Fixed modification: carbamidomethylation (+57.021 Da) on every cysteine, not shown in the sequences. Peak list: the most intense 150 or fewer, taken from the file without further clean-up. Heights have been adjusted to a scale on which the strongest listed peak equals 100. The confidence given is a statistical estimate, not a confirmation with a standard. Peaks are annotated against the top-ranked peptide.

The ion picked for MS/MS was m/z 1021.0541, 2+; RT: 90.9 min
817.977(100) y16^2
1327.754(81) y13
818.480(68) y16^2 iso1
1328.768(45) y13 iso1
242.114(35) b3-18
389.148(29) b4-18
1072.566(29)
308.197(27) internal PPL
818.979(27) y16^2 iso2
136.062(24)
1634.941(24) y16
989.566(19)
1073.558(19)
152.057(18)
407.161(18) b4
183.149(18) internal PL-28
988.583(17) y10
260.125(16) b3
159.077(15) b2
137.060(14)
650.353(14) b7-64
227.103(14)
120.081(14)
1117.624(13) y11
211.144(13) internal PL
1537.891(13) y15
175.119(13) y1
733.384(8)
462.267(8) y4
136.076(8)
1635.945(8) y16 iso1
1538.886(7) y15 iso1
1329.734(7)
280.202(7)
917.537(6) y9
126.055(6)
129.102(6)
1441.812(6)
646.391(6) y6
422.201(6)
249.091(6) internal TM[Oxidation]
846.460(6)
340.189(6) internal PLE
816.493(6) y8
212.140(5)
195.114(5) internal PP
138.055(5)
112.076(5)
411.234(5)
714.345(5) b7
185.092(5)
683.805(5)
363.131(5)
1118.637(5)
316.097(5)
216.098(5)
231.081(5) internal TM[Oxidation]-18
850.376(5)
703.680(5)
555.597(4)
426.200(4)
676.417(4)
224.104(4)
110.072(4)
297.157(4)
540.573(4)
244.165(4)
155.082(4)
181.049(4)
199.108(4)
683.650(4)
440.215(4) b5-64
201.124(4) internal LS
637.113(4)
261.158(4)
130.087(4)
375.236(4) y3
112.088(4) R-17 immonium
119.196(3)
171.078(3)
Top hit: TGTM[Oxidation]PPLPLEATGLALSSLR
Certainty: near certain
Runners-up: none
Calculated monoisotopic mass: 2040.0925 Da
Precursor mass error: +0.5 ppm
From protein: Monocyte differentiation antigen CD14 (CD14, P08571)
Position in protein: 129-148
Organism: Homo sapiens
Neutral mass: 2040.094 Da
Order not shown by the fragments: T1-G2, P6-L7, P8-L9, G13-L14, A15-L16, S18-L19

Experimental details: Derived from Homo sapiens. The fragmentation method was HCD.